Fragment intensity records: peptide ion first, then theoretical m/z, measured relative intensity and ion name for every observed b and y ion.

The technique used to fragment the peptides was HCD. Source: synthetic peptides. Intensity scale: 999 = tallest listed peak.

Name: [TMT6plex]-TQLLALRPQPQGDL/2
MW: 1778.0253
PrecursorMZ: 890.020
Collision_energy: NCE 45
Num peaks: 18
132.102 60 y1
247.129 40 y2
331.218 619 b1
432.209 80 y4
459.276 999 b2
529.262 609 y5
572.361 929 b3
685.445 689 b4
738.448 30 b11(2+)
754.373 40 y7
756.482 579 b5
869.566 130 b6
910.474 40 y8
1023.558 30 y9
1094.595 90 y10
1207.679 60 y11
1320.763 40 y12
1448.822 40 y13

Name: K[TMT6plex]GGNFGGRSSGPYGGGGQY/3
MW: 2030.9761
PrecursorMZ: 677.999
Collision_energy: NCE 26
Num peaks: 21
182.081 280 y1
293.679 30 b4(2+)
310.140 100 y2
367.161 30 y3
367.213 40 b5(2+)
424.183 40 y4
481.204 30 y5
502.285 110 b8(2+)
538.226 140 y6
545.801 100 b9(2+)
586.351 100 b4
589.317 230 b10(2+)
617.828 300 b11(2+)
747.886 999 b13(2+)
776.397 460 b14(2+)
798.342 50 y8
804.908 340 b15(2+)
833.418 470 b16(2+)
855.363 40 y9
861.929 420 b17(2+)
925.958 430 b18(2+)

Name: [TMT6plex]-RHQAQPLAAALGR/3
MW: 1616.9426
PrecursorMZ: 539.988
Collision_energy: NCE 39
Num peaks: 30
175.119 390 y1
193.639 20 b1(2+)
232.140 70 y2
262.169 180 b2(2+)
326.198 180 b3(2+)
345.224 80 y3
361.717 390 b4(2+)
384.740 100 y8(2+)
386.271 110 b1
416.262 160 y4
425.746 999 b5(2+)
474.272 330 b6(2+)
487.299 320 y5
523.330 50 b2
530.814 360 b7(2+)
558.336 669 y6
566.333 440 b8(2+)
601.851 460 b9(2+)
616.847 20 y12(2+)
637.370 270 b10(2+)
651.389 40 b3
671.420 250 y7
693.912 30 b11(2+)
722.426 140 b4
768.473 739 y8
850.484 110 b5
896.531 60 y9
967.568 60 y10
1095.627 30 y11
1232.686 20 y12

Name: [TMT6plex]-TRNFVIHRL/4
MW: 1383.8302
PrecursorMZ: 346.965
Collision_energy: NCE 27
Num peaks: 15
213.135 140 y3(2+)
244.163 50 b2(2+)
269.677 40 y4(2+)
288.203 150 y2
301.185 569 b3(2+)
352.214 10 y8(3+)
374.719 979 b4(2+)
424.253 649 b5(2+)
425.262 999 y3
480.795 100 b6(2+)
538.346 260 y4
549.325 10 b7(2+)
637.414 10 y5
748.430 20 b4
847.499 20 b5

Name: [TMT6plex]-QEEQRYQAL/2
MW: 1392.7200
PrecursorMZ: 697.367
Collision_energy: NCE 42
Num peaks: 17
132.102 250 y1
203.139 100 y2
331.198 30 y3
358.229 679 b1
450.740 519 b5(2+)
487.271 819 b2
532.272 110 b6(2+)
596.301 280 b7(2+)
616.314 999 b3
631.820 90 b8(2+)
650.362 110 y5
744.373 430 b4
778.421 500 y6
900.474 20 b5
907.463 250 y7
1036.506 230 y8
1063.537 50 b6

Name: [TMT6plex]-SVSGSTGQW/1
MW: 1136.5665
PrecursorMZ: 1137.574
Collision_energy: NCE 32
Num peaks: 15
205.097 10 y1
317.202 579 b1
333.156 40 y2
390.177 20 y3
416.271 779 b2
491.225 20 y4
503.303 639 b3
560.324 480 b4
635.278 10 y6
647.356 789 b5
722.310 40 y7
748.404 559 b6
805.425 579 b7
821.379 20 y8
933.484 999 b8

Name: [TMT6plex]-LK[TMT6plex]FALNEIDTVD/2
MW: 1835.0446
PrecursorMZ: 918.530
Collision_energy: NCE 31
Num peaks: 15
233.113 40 y2
343.254 20 b1
573.376 100 b6(2+)
637.897 619 b7(2+)
694.439 360 b8(2+)
700.512 30 b2
751.953 999 b9(2+)
802.477 619 b10(2+)
847.581 20 b3
852.011 130 b11(2+)
1031.702 30 b5
1145.745 20 b6
1274.787 40 b7
1387.871 20 b8
1502.898 20 b9